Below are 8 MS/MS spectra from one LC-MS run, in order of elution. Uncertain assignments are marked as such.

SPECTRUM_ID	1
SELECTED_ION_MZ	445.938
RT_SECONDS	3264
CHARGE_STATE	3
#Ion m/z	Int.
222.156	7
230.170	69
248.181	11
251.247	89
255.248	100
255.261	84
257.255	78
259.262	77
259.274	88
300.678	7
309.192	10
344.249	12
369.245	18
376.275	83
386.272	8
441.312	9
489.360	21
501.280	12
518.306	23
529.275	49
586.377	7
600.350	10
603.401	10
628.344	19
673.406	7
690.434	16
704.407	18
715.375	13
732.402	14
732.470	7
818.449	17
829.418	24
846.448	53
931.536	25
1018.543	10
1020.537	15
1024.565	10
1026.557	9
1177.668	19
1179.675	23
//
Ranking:
#1 [TMT6plex]-RC[Carbamidomethyl]VSNIK[TMT6plex] at M+1 | 0.99
Modifications: a TMT 6/10/11-plex tag on the N-terminus, carbamidomethylation on C2 and a TMT 6/10/11-plex tag on K7
Matched intensity: 38%
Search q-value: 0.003
Residues whose order the peaks leave open: C2-V3
Matched peaks: 230.170 -> intact tag, 376.275 -> y1, 386.272 -> b1, 489.360 -> y2, 518.306 -> a2, 529.275 -> b2-NH3, 586.377 -> y3-NH3, 603.401 -> y3, 628.344 -> b3-NH3, 673.406 -> y4-NH3, 690.434 -> y4, 704.407 -> a4, 715.375 -> b4-NH3, 732.402 -> b4, 818.449 -> a5, 829.418 -> b5-NH3, 846.448 -> b5

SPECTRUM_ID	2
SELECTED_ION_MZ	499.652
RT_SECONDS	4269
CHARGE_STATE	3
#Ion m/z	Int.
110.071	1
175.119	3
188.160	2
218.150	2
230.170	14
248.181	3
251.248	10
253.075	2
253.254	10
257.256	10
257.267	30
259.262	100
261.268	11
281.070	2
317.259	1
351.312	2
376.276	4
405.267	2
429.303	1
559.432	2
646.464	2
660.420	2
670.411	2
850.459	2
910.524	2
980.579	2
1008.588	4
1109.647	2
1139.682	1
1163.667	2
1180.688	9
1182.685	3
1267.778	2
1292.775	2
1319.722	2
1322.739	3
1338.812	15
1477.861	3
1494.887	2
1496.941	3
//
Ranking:
#1 [TMT6plex]-K[TMT6plex]SYGNLK[TMT6plex] | 0.80
#2 anything else | 0.20
Matched peaks: 230.170 -> intact tag, 376.276 -> y1, 559.432 -> a1, 646.464 -> a2, 660.420 -> y4, 910.524 -> y6, 1008.588 -> b5, 1496.941 -> precursor

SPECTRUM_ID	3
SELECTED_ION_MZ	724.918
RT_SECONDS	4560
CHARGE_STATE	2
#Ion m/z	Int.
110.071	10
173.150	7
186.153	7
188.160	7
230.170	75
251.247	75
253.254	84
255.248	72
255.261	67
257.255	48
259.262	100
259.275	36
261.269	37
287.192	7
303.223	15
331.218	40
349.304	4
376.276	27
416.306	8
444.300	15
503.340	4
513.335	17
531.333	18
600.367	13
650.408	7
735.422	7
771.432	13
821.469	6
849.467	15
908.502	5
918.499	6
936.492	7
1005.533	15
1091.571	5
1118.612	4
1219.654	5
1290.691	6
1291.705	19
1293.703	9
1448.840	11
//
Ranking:
#1 [TMT6plex]-TISFGNSHK[TMT6plex] | 0.75
#2 anything else | 0.25
Matched peaks: 110.071 -> Imm-H, 230.170 -> intact tag, 303.223 -> a1, 331.218 -> b1, 376.276 -> y1, 416.306 -> a2, 444.300 -> b2, 503.340 -> a3, 513.335 -> y2, 531.333 -> b3, 600.367 -> y3, 735.422 -> b5, 771.432 -> y5, 821.469 -> a6, 849.467 -> b6, 908.502 -> a7, 918.499 -> y6, 936.492 -> b7, 1005.533 -> y7, 1118.612 -> y8

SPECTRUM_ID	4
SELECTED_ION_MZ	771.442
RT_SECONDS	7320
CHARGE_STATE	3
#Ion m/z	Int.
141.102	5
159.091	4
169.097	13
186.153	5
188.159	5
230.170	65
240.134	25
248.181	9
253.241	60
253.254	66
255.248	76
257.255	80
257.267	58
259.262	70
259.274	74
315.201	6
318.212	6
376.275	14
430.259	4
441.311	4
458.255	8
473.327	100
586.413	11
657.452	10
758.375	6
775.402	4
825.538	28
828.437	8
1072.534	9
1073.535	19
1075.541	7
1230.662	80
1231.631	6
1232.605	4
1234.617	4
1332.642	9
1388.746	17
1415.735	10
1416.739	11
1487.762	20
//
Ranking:
#1 [TMT6plex]-GGNWNK[TMT6plex]DWAPAALPK[TMT6plex] | 0.99
Modifications: a TMT 6/10/11-plex tag on the N-terminus, a TMT 6/10/11-plex tag on K6 and a TMT 6/10/11-plex tag on K15
Matched intensity: 38%
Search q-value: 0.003
Residues whose order the peaks leave open: G1-N3, W4-N5, K6-D7, P10-A11
Matched peaks: 159.091 -> Imm-W, 230.170 -> intact tag, 240.134 -> APA internal, 376.275 -> y1, 430.259 -> a3, 458.255 -> b3, 473.327 -> y2, 586.413 -> y3, 657.452 -> y4, 758.375 -> b5, 825.538 -> y6, 828.437 -> b11++, 1230.662 -> b7, 1388.746 -> a8, 1416.739 -> b8

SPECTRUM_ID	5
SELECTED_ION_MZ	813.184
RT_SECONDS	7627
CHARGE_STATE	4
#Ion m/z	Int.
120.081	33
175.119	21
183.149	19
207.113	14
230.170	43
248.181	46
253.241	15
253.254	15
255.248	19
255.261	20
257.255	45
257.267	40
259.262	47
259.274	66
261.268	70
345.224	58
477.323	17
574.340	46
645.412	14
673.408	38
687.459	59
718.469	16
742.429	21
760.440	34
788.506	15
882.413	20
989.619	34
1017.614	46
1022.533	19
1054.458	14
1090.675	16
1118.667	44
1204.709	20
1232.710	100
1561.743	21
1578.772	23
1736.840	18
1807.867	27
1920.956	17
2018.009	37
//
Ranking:
#1 TFVNVVK[TMT6plex]TNPLASAPGTIRGDYC[Carbamidomethyl]VDLGR | 0.90
Modifications: a TMT 6/10/11-plex tag on K7 and carbamidomethylation on C23
Matched intensity: 42%
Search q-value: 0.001
Protein match: Nucleoside diphosphate kinase (MGAL_10B040864, A0A8B6EKU7)
Taxon: Mytilus galloprovincialis
Residues whose order the peaks leave open: T1-K7, S13-A14, P15-R19, G20-D21, Y22-D25, L26-G27
Matched peaks: 120.081 -> Imm-F, 175.119 -> y1, 230.170 -> intact tag, 345.224 -> y3, 882.413 -> y7, 1017.614 -> b7, 1054.458 -> y9, 1090.675 -> a8, 1118.667 -> b8, 1232.710 -> b9, 1561.743 -> y14-NH3, 1578.772 -> y14, 1736.840 -> y16, 1807.867 -> y17, 1920.956 -> y18, 2018.009 -> y19

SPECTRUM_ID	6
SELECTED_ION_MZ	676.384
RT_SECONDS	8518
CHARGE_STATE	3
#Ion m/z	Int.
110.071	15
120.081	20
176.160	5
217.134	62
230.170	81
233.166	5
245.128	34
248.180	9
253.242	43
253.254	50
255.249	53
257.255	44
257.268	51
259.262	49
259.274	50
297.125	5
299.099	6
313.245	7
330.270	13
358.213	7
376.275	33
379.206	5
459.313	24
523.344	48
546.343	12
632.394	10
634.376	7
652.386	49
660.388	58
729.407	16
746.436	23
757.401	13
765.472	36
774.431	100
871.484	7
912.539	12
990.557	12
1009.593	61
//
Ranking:
#1 K[TMT6plex]TSNNPFPFLEFK[TMT6plex] | 0.95
Modifications: a TMT 6/10/11-plex tag on K1 and a TMT 6/10/11-plex tag on K13
Matched intensity: 63%
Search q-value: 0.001
Residues whose order the peaks leave open: K1-T2
Matched peaks: 120.081 -> Imm-F, 217.134 -> PF-CO internal, 230.170 -> intact tag, 245.128 -> PF internal, 330.270 -> a1, 358.213 -> PFL internal, 376.275 -> y1, 379.206 -> b5-NH3++, 459.313 -> b2, 523.344 -> y2, 546.343 -> b3, 632.394 -> a4, 634.376 -> y3-H2O, 652.386 -> y3, 660.388 -> b4, 746.436 -> a5, 757.401 -> b5-NH3, 765.472 -> y4, 774.431 -> b5, 871.484 -> b6, 912.539 -> y5, 1009.593 -> y6

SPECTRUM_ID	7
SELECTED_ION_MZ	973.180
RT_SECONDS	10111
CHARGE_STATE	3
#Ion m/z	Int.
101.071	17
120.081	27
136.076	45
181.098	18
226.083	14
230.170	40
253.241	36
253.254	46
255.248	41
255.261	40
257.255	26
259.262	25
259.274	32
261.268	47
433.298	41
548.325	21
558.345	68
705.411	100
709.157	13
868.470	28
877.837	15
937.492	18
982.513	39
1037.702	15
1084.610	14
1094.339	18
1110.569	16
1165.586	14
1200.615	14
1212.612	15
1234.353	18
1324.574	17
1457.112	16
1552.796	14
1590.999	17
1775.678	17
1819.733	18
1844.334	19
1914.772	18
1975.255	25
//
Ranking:
#1 [TMT6plex]-QSLFYNQALPTVNFQNFQN[Deamidated]GK[TMT6plex] | 0.90
Modifications: a TMT 6/10/11-plex tag on the N-terminus, deamidation on N19 and a TMT 6/10/11-plex tag on K21
Matched intensity: 44%
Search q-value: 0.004
Protein match: Beta-galactosidase (MGAL_10B090828, A0A8B6G6H2)
Taxon: Mytilus galloprovincialis
Residues whose order the peaks leave open: Q1-L3, A8-N13, F14-Q15, N16-Q18, G20-K21
Matched peaks: 101.071 -> Imm-Q, 120.081 -> Imm-F, 136.076 -> Imm-Y, 230.170 -> intact tag, 433.298 -> y2, 548.325 -> y3, 558.345 -> b3, 705.411 -> b4, 868.470 -> b5, 937.492 -> y6, 982.513 -> b6, 1110.569 -> b7, 1212.612 -> y8

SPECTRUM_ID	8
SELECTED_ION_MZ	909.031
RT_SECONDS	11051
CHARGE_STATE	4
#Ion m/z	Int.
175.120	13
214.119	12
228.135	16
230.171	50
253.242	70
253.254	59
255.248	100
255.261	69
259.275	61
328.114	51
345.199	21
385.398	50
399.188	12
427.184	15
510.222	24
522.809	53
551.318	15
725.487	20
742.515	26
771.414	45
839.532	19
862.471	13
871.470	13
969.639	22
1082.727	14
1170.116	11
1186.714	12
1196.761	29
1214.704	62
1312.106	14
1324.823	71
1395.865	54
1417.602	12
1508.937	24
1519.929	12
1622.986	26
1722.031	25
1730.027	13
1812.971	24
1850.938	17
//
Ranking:
#1 [TMT6plex]-DINK[TMT6plex]N[Deamidated]GIPDDVTAVVNLAGANILNPLK[TMT6plex]R | 0.90
#2 [TMT6plex]-DIN[Deamidated]K[TMT6plex]NGIPDDVTAVVNLAGANILNPLK[TMT6plex]R | 0.10
Modifications: a TMT 6/10/11-plex tag on the N-terminus, a TMT 6/10/11-plex tag on K4, deamidation on N5 and a TMT 6/10/11-plex tag on K27
Matched intensity: 60%
Residues whose order the peaks leave open: I2-N5, P8-D10, V11-T12, G19-A20, L23-N24, P25-K27
Matched peaks, assuming the first: 175.120 -> y1, 214.119 -> VN internal, 228.135 -> IN internal, 230.171 -> intact tag, 328.114 -> PDD internal, 345.199 -> b1, 427.184 -> PDDV internal, 522.809 -> b5++, 551.318 -> b6++, 725.487 -> y4-NH3, 742.515 -> y4, 771.414 -> b10++, 839.532 -> y5-NH3, 862.471 -> b12-H2O++, 871.470 -> b12++, 969.639 -> y6, 1082.727 -> y7, 1186.714 -> a7, 1196.761 -> y8, 1214.704 -> b7, 1324.823 -> y10, 1395.865 -> y11, 1508.937 -> y12, 1622.986 -> y13, 1722.031 -> y14, 1730.027 -> b27++, 1812.971 -> b13

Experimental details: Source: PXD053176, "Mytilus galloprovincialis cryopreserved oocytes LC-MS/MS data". Origin (species): Mytilus galloprovincialis. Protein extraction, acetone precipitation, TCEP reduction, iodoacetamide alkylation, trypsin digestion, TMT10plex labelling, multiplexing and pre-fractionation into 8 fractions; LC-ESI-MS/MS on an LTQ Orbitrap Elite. Experimental condition: material: oocytes; multiplexed conditions: seawater control, DMSO 1.5 M, ethylene glycol 1.5 M, each cryoprotectant with flash freezing or monitored slow freezing; fraction: 7. The digestion used trypsin. Spectrometer: LTQ Orbitrap Elite.